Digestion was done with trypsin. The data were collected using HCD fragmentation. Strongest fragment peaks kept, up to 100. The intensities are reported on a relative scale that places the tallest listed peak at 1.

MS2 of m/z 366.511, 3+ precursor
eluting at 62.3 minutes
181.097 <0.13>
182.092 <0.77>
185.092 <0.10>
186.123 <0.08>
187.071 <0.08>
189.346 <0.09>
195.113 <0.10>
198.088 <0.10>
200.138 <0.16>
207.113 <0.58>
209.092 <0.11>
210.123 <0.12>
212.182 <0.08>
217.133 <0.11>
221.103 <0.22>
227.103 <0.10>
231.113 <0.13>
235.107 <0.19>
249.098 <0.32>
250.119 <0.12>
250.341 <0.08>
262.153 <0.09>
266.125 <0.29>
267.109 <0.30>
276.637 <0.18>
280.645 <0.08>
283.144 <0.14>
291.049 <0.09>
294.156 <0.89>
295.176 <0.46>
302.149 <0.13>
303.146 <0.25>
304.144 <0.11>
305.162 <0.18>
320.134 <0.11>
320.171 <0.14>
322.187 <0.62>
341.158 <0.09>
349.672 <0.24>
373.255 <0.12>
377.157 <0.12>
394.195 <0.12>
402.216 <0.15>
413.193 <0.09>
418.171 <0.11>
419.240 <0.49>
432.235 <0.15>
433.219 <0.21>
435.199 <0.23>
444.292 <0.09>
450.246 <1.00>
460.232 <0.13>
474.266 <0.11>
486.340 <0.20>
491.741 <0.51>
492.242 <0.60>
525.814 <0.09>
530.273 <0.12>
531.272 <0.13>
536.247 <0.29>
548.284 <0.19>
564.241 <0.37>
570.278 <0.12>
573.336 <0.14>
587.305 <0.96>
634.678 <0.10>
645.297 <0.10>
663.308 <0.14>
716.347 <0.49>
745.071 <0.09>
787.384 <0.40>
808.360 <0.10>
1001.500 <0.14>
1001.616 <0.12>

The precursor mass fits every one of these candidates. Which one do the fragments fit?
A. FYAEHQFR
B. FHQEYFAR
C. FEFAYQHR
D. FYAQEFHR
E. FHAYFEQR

It's A: FYAEHQFR. Match counts for b and y ions: 7 for A, 1 for B, 1 for C, 3 for D and 0 for E.

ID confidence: 0.99
Ion assignments: 283.144 -> a2+, 294.156 -> y4++, 305.162 -> y2-NH3+, 322.187 -> y2+, 349.672 -> y5-H2O++, 394.195 -> y6++, 413.193 -> int. HQF, 432.235 -> y3-H2O+, 433.219 -> y3-NH3+, 450.246 -> y3+, 570.278 -> y4-NH3+, 587.305 -> y4+, 716.347 -> y5+, 787.384 -> y6+